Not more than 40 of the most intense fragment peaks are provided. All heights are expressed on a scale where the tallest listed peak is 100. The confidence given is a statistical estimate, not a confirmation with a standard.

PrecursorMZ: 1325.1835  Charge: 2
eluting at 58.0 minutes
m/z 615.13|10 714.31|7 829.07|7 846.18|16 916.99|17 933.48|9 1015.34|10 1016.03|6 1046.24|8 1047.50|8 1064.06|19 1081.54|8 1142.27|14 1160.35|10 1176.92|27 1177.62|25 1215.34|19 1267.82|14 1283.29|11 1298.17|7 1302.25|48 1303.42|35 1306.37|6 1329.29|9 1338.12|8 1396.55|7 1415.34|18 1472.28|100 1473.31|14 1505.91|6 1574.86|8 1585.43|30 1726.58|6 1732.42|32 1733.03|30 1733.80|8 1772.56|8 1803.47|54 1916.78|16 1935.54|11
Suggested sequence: M(+15.99)NQIDDIAFLGLSSLSDVVEELPK
Reliability: very likely, 90%
Chemical formula: C116H189N27O41S; Calculated mass: 2648.3255 Da; Mass error: +10.2 ppm; Bond coverage: 10 of 23; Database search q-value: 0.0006; Protein match: DGQHR domain-containing protein (C8U37_10871, A0A2T5IL02)
Annotated peaks: 615.13 y5 | 714.31 y6 | 829.07 b7-NH3 | 846.18 b7 | 916.99 b8 | 1015.34 y9 | 1046.24 b9-H2O | 1064.06 b9 | 1160.35 b10-NH3 | 1215.34 y11 | 1302.25 y12 | 1303.42 y12 isotope | 1329.29 b12-H2O | 1415.34 y13 | 1585.43 y15 | 1916.78 y18 | 1935.54 b18

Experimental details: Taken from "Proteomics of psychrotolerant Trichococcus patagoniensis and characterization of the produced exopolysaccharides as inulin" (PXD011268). The sample originates from Trichococcus patagoniensis. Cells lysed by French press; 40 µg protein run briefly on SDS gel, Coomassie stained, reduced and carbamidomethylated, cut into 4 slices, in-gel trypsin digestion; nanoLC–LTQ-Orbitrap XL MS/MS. Sample conditions: strain: DSM 18806T; material: cells; treatment: growth at 0 °C; extract: French press lysate, in-gel tryptic digest; fraction: gel slice c. Enzymatic digestion was performed using trypsin. Dissociation method: CID. MS2 resolution: low (0.5 m/z tolerance).